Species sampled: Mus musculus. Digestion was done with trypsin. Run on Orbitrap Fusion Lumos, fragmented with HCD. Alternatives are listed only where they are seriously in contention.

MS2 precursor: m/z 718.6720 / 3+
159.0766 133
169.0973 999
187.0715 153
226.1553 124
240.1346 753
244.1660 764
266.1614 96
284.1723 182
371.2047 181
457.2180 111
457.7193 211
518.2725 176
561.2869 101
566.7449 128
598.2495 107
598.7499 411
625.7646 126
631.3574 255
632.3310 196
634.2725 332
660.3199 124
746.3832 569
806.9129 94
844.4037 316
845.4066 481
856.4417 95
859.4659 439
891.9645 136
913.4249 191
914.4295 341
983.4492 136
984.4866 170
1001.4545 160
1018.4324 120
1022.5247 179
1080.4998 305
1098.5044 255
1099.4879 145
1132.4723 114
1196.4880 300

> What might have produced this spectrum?
GESKKDDEENYLDLFSHK
P(correct): 99%
Other contenders: none close

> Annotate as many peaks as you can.
a2 (159.08), b2 (187.07), y2-H2O (266.16), y2 (284.17), y3 (371.20), y4 (518.27), b10++ (566.74), y5 (631.36), y6 (746.38), y7 (859.47), b9 (1018.43), y8 (1022.52), b10 (1132.47)

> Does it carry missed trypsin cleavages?
After K4 and K5; 2 in total.

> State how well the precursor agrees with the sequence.
Theoretical m/z = 718.6710, thus error = +1.3 ppm.

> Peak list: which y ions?
y2, y3, y4, y5, y6, y7 and y8.

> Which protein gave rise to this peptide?
KH domain-containing, RNA-binding, signal transduction-associated protein 1 (Khdrbs1, Q60749), residues 135 to 152.